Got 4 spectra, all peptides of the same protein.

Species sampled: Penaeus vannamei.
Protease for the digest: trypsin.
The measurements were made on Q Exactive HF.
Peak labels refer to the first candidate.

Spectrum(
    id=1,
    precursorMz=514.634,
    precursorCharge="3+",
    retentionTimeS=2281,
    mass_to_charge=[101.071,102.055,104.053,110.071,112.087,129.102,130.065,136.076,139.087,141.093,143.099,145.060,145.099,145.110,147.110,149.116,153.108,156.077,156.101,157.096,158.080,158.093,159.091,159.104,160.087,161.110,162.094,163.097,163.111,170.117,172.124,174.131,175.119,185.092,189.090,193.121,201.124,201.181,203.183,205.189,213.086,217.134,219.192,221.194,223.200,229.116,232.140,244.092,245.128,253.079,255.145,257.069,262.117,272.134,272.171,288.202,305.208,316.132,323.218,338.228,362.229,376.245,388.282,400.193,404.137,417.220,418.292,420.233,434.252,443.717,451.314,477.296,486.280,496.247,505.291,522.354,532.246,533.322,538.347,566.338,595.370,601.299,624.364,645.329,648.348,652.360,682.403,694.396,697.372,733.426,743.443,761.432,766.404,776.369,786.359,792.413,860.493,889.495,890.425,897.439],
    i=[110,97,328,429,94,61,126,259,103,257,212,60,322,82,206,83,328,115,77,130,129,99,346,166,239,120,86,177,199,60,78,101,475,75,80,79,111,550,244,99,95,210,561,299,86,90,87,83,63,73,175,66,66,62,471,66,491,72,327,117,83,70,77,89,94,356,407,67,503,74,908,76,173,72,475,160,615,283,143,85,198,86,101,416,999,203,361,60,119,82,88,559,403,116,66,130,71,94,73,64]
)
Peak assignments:
- b1, 418.292
- y1, 451.314
- y7++, 505.291
- b2, 533.322
- y2, 538.347
- y3, 595.370
- b3, 648.348
- y4, 682.403
- b4, 761.432
- b5, 860.493
Possible identities:
  [iTRAQ8plex]-IDDIVSGSK[iTRAQ8plex]	99%
Apparently also in the isolation window: [iTRAQ8plex]-EAFNMIDQNR (3+, m/z 514.59): y1 175.119, y3 417.220, y4 532.246, y5 645.329, b3 652.360, b4 766.404, y6 776.369, b5 897.439

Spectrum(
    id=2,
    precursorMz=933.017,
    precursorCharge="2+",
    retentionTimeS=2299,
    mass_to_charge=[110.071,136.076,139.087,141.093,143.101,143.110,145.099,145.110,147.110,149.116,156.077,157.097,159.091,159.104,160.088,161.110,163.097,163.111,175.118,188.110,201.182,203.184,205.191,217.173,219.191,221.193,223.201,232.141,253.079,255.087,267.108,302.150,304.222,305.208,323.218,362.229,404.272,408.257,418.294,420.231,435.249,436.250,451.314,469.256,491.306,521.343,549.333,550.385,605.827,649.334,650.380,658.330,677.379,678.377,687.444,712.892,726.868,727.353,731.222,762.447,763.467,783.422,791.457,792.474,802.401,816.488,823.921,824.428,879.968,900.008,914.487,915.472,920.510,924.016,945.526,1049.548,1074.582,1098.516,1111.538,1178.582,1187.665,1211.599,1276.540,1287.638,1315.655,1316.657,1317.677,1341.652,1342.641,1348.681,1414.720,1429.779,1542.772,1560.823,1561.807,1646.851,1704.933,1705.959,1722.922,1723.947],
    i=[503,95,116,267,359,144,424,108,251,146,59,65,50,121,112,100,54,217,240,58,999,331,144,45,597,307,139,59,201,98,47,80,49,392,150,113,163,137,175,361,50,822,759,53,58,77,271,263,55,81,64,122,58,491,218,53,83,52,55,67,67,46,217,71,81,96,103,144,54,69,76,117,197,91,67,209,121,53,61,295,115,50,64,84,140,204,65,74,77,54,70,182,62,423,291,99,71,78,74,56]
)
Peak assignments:
- imm H, 110.071
- a1, 408.257
- b1, 436.250
- y1, 451.314
- a2, 521.343
- b2, 549.333
- y2, 550.385
- b8-H2O++, 649.334
- a3, 650.380
- b8++, 658.330
- b3, 678.377
- y3, 687.444
- a4, 763.467
- b4, 791.457
- y4, 816.488
- b5, 920.510
- precursor-H2O++, 924.016
- y5, 945.526
- b6, 1049.548
- y6, 1074.582
- b7, 1178.582
- y7, 1187.665
- b8, 1315.655
- b8 13C, 1316.657
- b9, 1414.720
- y9, 1429.779
Possible identities:
  [iTRAQ8plex]-MLEIEEEHVK[iTRAQ8plex]	99%

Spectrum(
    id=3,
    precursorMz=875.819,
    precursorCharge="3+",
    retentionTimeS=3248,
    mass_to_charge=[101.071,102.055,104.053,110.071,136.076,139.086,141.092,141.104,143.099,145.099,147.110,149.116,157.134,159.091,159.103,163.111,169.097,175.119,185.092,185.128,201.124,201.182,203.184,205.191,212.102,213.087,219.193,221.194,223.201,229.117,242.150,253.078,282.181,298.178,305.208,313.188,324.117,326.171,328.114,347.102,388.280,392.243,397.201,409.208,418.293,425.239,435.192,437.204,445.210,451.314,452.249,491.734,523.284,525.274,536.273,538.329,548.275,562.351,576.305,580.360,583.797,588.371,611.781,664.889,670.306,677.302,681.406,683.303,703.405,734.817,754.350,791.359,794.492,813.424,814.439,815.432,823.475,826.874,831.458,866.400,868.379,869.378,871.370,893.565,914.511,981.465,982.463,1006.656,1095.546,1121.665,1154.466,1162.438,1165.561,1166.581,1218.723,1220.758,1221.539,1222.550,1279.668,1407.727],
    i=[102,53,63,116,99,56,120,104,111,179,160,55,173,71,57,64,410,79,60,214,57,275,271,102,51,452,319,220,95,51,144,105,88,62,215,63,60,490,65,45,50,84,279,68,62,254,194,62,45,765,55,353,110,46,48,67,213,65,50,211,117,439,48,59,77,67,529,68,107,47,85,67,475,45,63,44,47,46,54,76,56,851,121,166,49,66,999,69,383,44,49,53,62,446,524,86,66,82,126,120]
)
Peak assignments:
- imm Q, 101.071
- imm E, 102.055
- imm M, 104.053
- internal-ALQ, 313.188
- internal-PDL, 326.171
- internal-C[Carbamidomethyl]AD, 347.102
- b1, 392.243
- internal-PDLV, 425.239
- y1, 451.314
- b2, 523.284
- y2-H2O, 562.351
- y2, 580.360
- y9-H2O++, 664.889
- y3, 681.406
- b4, 754.350
- y4, 794.492
- b5, 869.378
- y5, 893.565
- b6, 982.463
- b7, 1095.546
- y7, 1121.665
- b8, 1166.581
- y8, 1218.723
- b9, 1279.668
- b10, 1407.727
Possible identities:
  [iTRAQ8plex]-SMC[Carbamidomethyl]ADLIALQPDLVITEK[iTRAQ8plex]	99%

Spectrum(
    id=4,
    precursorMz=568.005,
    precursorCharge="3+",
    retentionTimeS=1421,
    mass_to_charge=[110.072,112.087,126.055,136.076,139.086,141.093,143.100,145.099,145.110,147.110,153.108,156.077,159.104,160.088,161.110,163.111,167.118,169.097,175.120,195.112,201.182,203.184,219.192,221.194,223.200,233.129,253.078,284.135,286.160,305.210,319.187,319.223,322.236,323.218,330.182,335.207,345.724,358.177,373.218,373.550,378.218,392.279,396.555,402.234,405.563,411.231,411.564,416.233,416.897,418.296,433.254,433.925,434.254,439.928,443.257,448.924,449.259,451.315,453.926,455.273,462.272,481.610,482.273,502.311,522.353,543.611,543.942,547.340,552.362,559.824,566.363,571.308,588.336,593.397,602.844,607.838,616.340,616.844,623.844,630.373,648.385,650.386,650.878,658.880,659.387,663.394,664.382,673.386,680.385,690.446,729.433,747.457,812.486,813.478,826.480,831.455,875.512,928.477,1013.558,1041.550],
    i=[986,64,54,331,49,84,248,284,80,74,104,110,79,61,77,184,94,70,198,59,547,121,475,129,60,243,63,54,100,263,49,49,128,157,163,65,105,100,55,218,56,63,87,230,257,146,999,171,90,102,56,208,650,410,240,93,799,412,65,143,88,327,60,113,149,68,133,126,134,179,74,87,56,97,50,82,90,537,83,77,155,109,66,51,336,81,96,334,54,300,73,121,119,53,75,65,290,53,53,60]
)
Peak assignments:
- imm H, 110.072
- cleaved tag, 305.210
- y4++, 345.724
- b1, 434.254
- y1, 451.315
- y2, 522.353
- b2, 547.340
- y3, 593.397
- b3-H2O, 630.373
- b3, 648.385
- y4, 690.446
- b4-H2O, 729.433
- b4, 747.457
- b5, 875.512
Possible identities:
  [iTRAQ8plex]-EITVQHPAAK[iTRAQ8plex]	99%

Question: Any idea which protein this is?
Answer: T-complex protein 1 subunit gamma (C7M84_004987, A0A3R7MH58).

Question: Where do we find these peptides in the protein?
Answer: EITVQHPAAK (70-79), MLEIEEEHVK (269-278), SMCADLIALQPDLVITEK (279-296), IDDIVSGSK (520-528).

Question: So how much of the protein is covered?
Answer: They cover 9% of the protein, 47 of its 548 residues.